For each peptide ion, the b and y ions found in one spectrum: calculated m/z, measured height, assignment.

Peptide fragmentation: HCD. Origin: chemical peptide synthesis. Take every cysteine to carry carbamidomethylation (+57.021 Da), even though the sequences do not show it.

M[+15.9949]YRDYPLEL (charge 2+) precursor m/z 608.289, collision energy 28
	132.102	19 [y1]
	373.152	15 [b5 2+]
	421.679	68 [b6 2+]
	467.207	2 [b3]
	471.281	10 [y4]
	478.221	11 [b7 2+]
	542.742	17 [b8 2+]
	582.234	7 [b4]
	745.297	95 [b5]
	842.350	2 [b6]
	905.473	1 [y7]
	955.434	100 [b7]
	1084.477	32 [b8]

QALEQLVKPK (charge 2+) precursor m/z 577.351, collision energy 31
	147.113	31 [y1]
	200.103	35 [b2]
	244.166	100 [y2]
	313.187	17 [b3]
	372.261	54 [y3]
	421.261	6 [y7 2+]
	442.230	10 [b4]
	471.329	21 [y4]
	477.803	17 [y8 2+]
	513.321	7 [y9 2+]
	584.413	27 [y5]
	712.472	23 [y6]
	841.514	27 [y7]
	954.598	32 [y8]

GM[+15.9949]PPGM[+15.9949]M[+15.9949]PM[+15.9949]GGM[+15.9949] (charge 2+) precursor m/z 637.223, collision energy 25
	166.053	58 [y1]
	205.064	70 [b2]
	223.075	24 [y2]
	280.096	39 [y3]
	302.117	7 [b3]
	399.170	12 [b4]
	427.132	7 [y4]
	524.184	100 [y5]
	603.227	36 [b6]
	671.220	33 [y6]
	750.262	47 [b7]
	847.315	11 [b8]
	875.277	10 [y8]
	972.329	25 [y9]
	994.350	25 [b9]
	1051.372	14 [b10]
	1069.382	90 [y10]
	1108.393	15 [b11]

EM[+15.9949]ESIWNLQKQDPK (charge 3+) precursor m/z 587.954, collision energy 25
	147.113	3 [y1]
	244.166	100 [y2]
	277.085	7 [b2]
	359.193	1 [y3]
	406.128	1 [b3]
	428.748	2 [y7 2+]
	485.769	13 [y8 2+]
	487.251	2 [y4]
	493.160	1 [b4]
	578.809	72 [y9 2+]
	606.244	2 [b5]
	615.346	3 [y5]
	635.351	25 [y10 2+]
	678.867	48 [y11 2+]
	743.388	73 [y12 2+]
	759.848	14 [b12 2+]
	816.906	2 [y13 2+]
	856.489	2 [y7]
	906.366	1 [b7]
	970.532	2 [y8]
	1019.450	1 [b8]
	1147.509	1 [b9]

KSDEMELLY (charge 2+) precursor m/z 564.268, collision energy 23
	182.081	97 [y1]
	295.165	22 [y2]
	360.647	2 [b6 2+]
	408.249	1 [y3]
	417.189	12 [b7 2+]
	460.204	1 [b4]
	537.292	1 [y4]
	591.244	3 [b5]
	668.332	1 [y5]
	720.287	22 [b6]
	833.371	88 [b7]
	946.455	100 [b8]

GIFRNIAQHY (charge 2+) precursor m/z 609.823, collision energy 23
	171.113	1 [b2]
	182.081	7 [y1]
	319.140	50 [y2]
	447.199	6 [y3]
	450.756	2 [b8 2+]
	474.282	2 [b4]
	518.236	9 [y4]
	519.286	100 [b9 2+]
	524.770	6 [y8 2+]
	588.325	2 [b5]
	631.320	2 [y5]
	701.409	8 [b6]
	745.363	3 [y6]
	772.446	19 [b7]
	900.505	88 [b8]
	1048.532	1 [y8]

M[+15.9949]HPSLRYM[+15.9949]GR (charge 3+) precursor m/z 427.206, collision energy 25
	175.119	1 [y1]
	271.623	1 [y4 2+]
	285.102	13 [b2]
	369.689	1 [b6 2+]
	449.732	2 [y7 2+]
	498.258	100 [y8 2+]
	524.739	1 [b8 2+]
	542.239	1 [y4]
	553.250	1 [b9 2+]
	566.788	6 [y9 2+]

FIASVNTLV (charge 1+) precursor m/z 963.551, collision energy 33
	231.170	10 [y2]
	261.160	100 [b2]
	332.197	41 [b3]
	419.229	32 [b4]
	446.261	2 [y4]
	518.297	7 [b5]
	632.340	5 [b6]
	733.388	8 [b7]

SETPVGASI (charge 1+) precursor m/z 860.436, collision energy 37
	132.102	6 [y1]
	217.082	100 [b2]
	219.134	51 [y2]
	318.130	58 [b3]
	415.182	9 [b4]
	446.261	7 [y5]
	543.314	56 [y6]

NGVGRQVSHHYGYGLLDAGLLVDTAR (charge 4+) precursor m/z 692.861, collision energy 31
	136.074	21 [immonium Y]
	172.072	2 [b2]
	175.119	14 [y1]
	246.156	3 [y2]
	281.153	2 [y5 2+]
	337.695	4 [y6 2+]
	347.204	25 [y3]
	394.237	6 [y7 2+]
	462.231	50 [y4]
	484.263	2 [b5]
	504.908	4 [b14 3+]
	536.773	4 [b10 2+]
	542.603	3 [b15 3+]
	561.299	100 [y5]
	580.297	2 [b16 3+]
	618.305	8 [b11 2+]
	618.640	38 [b17 3+]
	642.319	7 [b18 3+]
	646.816	4 [b12 2+]
	661.326	11 [b19 3+]
	674.383	72 [y6]
	686.685	4 [y19 3+]
	711.390	5 [b7]
	728.347	10 [b13 2+]
	756.858	31 [b14 2+]
	787.467	11 [y7]
	798.422	3 [b8]
	813.400	51 [b15 2+]
	844.489	24 [y8]
	869.942	14 [b16 2+]
	915.526	6 [y9]
	927.456	38 [b17 2+]
	935.481	7 [b9]
	962.974	8 [b18 2+]
	991.485	67 [b19 2+]
	1030.553	7 [y10]
	1048.027	17 [b20 2+]
	1072.540	5 [b10]

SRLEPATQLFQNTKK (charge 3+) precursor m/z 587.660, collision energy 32
	147.113	62 [y1]
	243.637	7 [b4 2+]
	275.208	13 [y2]
	292.164	30 [b5 2+]
	327.682	8 [b6 2+]
	376.255	8 [y3]
	378.206	33 [b7 2+]
	383.216	19 [y6 2+]
	439.758	9 [y7 2+]
	442.235	14 [b8 2+]
	486.267	62 [b4]
	490.298	20 [y4]
	498.777	9 [b9 2+]
	503.788	9 [y8 2+]
	554.311	7 [y9 2+]
	618.357	32 [y5]
	638.356	8 [y11 2+]
	654.357	82 [b6]
	755.405	34 [b7]
	765.425	100 [y6]
	878.509	60 [y7]
	883.463	60 [b8]
	996.547	16 [b9]
	1006.568	18 [y8]
	1143.616	9 [b10]

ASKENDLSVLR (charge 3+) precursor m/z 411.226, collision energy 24
	159.076	2 [b2]
	175.119	5 [y1]
	194.139	1 [y3 2+]
	237.655	2 [y4 2+]
	265.632	1 [b5 2+]
	287.171	1 [b3]
	288.203	15 [y2]
	294.197	1 [y5 2+]
	323.146	12 [b6 2+]
	379.688	1 [b7 2+]
	387.271	20 [y3]
	416.214	2 [b4]
	423.204	2 [b8 2+]
	474.303	100 [y4]
	530.257	2 [b5]
	537.301	5 [y9 2+]
	580.817	10 [y10 2+]
	587.388	6 [y5]
	645.284	50 [b6]
	702.414	1 [y6]
	758.368	2 [b7]
	816.457	1 [y7]
	845.400	1 [b8]
	944.468	1 [b9]
	945.500	2 [y8]